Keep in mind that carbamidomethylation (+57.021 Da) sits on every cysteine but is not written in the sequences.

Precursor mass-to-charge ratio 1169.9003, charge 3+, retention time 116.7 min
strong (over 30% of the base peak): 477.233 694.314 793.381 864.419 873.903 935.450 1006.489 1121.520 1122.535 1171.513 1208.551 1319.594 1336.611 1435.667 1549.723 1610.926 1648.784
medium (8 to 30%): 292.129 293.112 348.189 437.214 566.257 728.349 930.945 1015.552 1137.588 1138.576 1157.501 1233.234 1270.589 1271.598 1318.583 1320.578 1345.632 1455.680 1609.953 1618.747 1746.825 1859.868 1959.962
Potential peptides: {"LAYEINDFREGFYQIVNVQSDAAAVQEFDR": "near certain"}
Elemental formula: C157H231N41O51; Calculated monoisotopic mass: 3506.6743 Da; Precursor error: +1.4 ppm; Bond coverage: 19 of 29; From protein: Small ribosomal subunit protein bS6 (rpsF, A0ABM5M320); Location: 48-77; Organism: Bacillus atrophaeus; Residues whose order the peaks leave open: L1-Y3, I5-F8, R9-F12, F28-R30
Peaks accounted for: internal YQ 292.129, internal YE 293.112, b3+ 348.189, y3+ 437.214, b4+ 477.233, y4+ 566.257, y5+ 694.314, b12++ 728.349, y6+ 793.381, y7+ 864.419, b14++ 873.903, y8+ 935.450, y9+ 1006.489, y10+ 1121.520, y11+ 1208.551, y22++ 1271.598, y12-H2O+ 1318.583, y12-NH3+ 1319.594, y12+ 1336.611, y13+ 1435.667, b12+ 1455.680, y14+ 1549.723, b13+ 1618.747, y15+ 1648.784, b14+ 1746.825, b15+ 1859.868

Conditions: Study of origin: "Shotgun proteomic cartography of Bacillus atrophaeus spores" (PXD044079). In terms of species, the sample is from Bacillus atrophaeus ATCC 9372. Experimental condition: strain: ATCC 9372; material: spores; extract: SDS-PAGE single band, trypsin digest. The protease here was trypsin. The instrument used was Q Exactive HF.